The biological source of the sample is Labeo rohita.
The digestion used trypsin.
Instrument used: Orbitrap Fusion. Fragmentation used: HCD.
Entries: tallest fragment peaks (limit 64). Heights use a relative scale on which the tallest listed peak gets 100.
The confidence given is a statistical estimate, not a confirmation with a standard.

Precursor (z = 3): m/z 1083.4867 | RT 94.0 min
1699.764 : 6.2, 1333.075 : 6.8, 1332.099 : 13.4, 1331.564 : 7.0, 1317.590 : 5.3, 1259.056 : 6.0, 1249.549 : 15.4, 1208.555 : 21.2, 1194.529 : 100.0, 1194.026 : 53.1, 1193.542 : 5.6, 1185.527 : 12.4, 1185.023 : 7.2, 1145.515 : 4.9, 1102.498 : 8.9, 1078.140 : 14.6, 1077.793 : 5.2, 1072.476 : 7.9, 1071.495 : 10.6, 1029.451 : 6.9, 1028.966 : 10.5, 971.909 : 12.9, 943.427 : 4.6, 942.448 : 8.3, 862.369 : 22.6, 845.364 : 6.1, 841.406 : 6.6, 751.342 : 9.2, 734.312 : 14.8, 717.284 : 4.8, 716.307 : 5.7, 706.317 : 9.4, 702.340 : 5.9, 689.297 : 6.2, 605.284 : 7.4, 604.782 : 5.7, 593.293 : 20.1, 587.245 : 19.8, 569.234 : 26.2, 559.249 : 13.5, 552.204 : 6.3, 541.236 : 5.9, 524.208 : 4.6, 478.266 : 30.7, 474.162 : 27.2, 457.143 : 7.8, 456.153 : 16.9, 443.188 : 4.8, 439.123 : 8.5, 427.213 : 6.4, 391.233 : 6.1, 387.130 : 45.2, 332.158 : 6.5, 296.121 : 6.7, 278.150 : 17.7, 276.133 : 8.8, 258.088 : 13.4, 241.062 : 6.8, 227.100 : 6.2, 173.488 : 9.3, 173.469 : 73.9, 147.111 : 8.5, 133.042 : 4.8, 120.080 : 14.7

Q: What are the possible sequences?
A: C[+57.0215]PESLFQPSFLGMESC[+57.0215]GIHETTFN[+0.9840]SIMK
Reliability: 99%
Also possible: none

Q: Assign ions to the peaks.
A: y1+ 147.11, y2+ 278.15, y3+ 391.23, y4+ 478.27, y5+ 593.29, y7+ 841.41, y8+ 942.45, y9+ 1071.50, y10+ 1208.56, y10++ 604.78, y17++ 971.91, y20++ 1145.52, y21++ 1194.03, b2+ 258.09, b3+ 387.13, b4+ 474.16, b5+ 587.25, b6+ 734.31, b7+ 862.37, y21-H2O++ 1185.02, y21-NH3++ 1185.53, y22-NH3++ 1249.55, b4-H2O+ 456.15, b5-H2O+ 569.23, b6-H2O+ 716.31, a1+ 133.04, a5+ 559.25, a6+ 706.32, precursor-NH3+++ 1077.79, internal PE 227.10, internal FQ 276.13, internal PSF 332.16, internal PESL 427.21, internal PESLFQ 702.34, Imm-F 120.08, y10++ 13C 605.28, y21++ 13C 1194.53

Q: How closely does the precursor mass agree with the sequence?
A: The theoretical value, m/z 1083.4851, yields a relative error of +1.5 ppm.

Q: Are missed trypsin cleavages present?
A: Zero missed sites.

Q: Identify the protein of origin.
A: Actin, cytoplasmic 1 (H4Q32_009896, A0ABQ8MTE9), residues 311 to 338 (not unique: other genes encoding it, 3).

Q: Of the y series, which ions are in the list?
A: y1, y2, y3, y4, y5, y7, y8, y9, y10, y17, y20 and y21.